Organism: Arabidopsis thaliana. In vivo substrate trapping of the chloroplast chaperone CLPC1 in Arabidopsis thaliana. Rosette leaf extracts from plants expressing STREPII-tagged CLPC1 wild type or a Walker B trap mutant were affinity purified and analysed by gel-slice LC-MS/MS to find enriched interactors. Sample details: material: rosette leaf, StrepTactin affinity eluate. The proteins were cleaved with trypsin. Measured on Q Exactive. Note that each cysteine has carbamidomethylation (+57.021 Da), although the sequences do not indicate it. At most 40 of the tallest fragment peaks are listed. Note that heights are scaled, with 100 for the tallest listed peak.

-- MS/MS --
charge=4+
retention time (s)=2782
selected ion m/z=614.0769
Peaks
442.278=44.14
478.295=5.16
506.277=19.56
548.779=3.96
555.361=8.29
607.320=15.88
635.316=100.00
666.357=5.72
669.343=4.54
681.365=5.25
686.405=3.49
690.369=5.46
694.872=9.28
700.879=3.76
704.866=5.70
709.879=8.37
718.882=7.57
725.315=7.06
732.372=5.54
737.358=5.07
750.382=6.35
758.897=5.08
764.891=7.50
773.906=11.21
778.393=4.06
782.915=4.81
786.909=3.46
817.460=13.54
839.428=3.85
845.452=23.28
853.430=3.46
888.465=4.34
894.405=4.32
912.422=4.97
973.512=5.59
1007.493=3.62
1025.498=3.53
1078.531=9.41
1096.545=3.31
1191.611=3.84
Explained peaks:
- 442.28: y4
- 555.36: y5 +I
- 686.41: y6 +M
- 912.42: y8 +D[+23.9581]S
- 1025.50: y9 +I
- 1096.55: y10 +A
- 548.78: y10²⁺
- 690.37: y13²⁺ +GLI
- 506.28: b4
- 635.32: b5 +E
- 732.37: b6 +P
- 845.45: b7 +L
- 973.51: b8 +Q
- 894.41: y8-H2O
- 1007.49: y9-H2O
- 1078.53: y10-H2O
- 1191.61: y11-H2O
- 681.37: y13-H2O²⁺
- 607.32: a5
- 817.46: a7
Candidates:
1) RSVYEPLQTGLIAIDSMIPIGR with an aluminium ion in place of three protons (+23.958 Da); the site is not settled [90%]
Species: Arabidopsis thaliana